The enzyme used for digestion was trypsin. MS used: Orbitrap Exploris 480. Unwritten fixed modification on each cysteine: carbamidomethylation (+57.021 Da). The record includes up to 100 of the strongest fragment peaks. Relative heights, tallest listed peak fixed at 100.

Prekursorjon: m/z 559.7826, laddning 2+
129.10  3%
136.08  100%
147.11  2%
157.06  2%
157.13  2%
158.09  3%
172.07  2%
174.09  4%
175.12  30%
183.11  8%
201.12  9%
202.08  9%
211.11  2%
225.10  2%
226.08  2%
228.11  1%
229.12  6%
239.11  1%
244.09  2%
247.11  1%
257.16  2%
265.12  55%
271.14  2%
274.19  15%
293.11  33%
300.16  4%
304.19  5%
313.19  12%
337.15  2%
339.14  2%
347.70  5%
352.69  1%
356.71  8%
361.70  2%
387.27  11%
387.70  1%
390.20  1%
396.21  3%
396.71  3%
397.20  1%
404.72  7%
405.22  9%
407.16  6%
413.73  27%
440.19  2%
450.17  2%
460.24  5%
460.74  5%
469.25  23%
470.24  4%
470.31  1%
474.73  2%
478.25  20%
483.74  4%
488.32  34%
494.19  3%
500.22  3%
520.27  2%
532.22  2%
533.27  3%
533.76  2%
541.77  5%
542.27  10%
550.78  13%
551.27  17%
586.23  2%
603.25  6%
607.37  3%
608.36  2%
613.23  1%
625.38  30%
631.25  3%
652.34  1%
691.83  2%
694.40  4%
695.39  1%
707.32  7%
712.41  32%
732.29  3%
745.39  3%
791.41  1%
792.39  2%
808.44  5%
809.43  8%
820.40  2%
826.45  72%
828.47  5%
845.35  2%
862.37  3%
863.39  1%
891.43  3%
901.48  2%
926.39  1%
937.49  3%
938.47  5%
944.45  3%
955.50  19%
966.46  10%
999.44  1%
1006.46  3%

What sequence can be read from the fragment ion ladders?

For precursor m/z 559.7826 and charge 2+: neutral mass 1117.551 Da.

y ions in order from the C-terminus, measured from water plus a proton (19.018):
y1 175.12: +156.10 = R
y2 274.19: +99.07 = V
y3 387.27: +113.08 = L/I
y4 488.32: +101.05 = T
y5 625.38: +137.06 = H
y6 712.41: +87.03 = S
y7 826.45: +114.04 = N
y8 955.50: +129.05 = E
Spacing between the final y ion and MH+: 163.06 = Y

b fragments, read from the N-terminus, starting with one proton (1.007):
b2 293.11: +292.10 = a gap (could be E + Y, in either order)
b3 407.16: +114.05 = N
b4 494.19: +87.03 = S
b5 631.25: +137.06 = H
b6 732.29: +101.04 = T
b8 944.45: +212.16 = a gap (could be L/I + V, in either order)
The last b ion falls 156.10 short of MH+ minus water, which corresponds to R

With a calculated mass of 1117.552 Da, YENSHTLVR is the matched peptide. The masses do not tell L from I, so that choice is not read from the ladders.

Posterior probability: 0.99
What each peak is: 136.08 = imm Y, 158.09 = y1-17, 174.09 = internal-NS-28, 175.12 = y1, 202.08 = internal-NS, 225.10 = internal-SH, 226.08 = internal-EN-18, 239.11 = internal-HT, 244.09 = internal-EN, 257.16 = y2-17, 265.12 = a2, 274.19 = y2, 293.11 = b2, 304.19 = y5-18(2+), 313.19 = y5(2+), 339.14 = internal-NSH, 347.70 = y6-18(2+), 356.71 = y6(2+), 387.27 = y3, 404.72 = y7-18(2+), 405.22 = y7-17(2+), 407.16 = b3, 413.73 = y7(2+), 440.19 = internal-NSHT, 469.25 = y8-18(2+), 470.31 = y4-18, 478.25 = y8(2+), 488.32 = y4, 494.19 = b4, 550.78 = precursor-18(2+), 551.27 = precursor-17(2+), 603.25 = a5, 607.37 = y5-18, 613.23 = b5-18, 625.38 = y5, 631.25 = b5, 694.40 = y6-18, 712.41 = y6, 732.29 = b6, 808.44 = y7-18, 809.43 = y7-17, 826.45 = y7, 937.49 = y8-18, 938.47 = y8-17, 944.45 = b8, 955.50 = y8